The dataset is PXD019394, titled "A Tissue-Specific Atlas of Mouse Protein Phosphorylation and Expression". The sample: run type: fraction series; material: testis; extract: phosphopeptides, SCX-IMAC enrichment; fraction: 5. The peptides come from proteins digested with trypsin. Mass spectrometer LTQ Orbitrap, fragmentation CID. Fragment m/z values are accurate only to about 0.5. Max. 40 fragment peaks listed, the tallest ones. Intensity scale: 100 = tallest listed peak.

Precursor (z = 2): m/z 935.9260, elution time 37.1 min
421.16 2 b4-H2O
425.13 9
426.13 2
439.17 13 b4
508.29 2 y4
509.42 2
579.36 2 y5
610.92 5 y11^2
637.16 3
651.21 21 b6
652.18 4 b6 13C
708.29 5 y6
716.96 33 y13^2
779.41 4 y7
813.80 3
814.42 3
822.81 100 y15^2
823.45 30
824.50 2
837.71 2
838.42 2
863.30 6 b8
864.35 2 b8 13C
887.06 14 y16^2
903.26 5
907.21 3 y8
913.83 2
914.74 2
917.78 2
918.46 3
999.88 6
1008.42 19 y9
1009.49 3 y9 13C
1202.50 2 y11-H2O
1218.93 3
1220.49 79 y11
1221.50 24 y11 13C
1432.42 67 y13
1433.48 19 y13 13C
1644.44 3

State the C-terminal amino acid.
Arginine, written R.

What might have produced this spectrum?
{"PEPDPDPDTQAEAYVAR": "confident"}

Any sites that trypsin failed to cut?
No.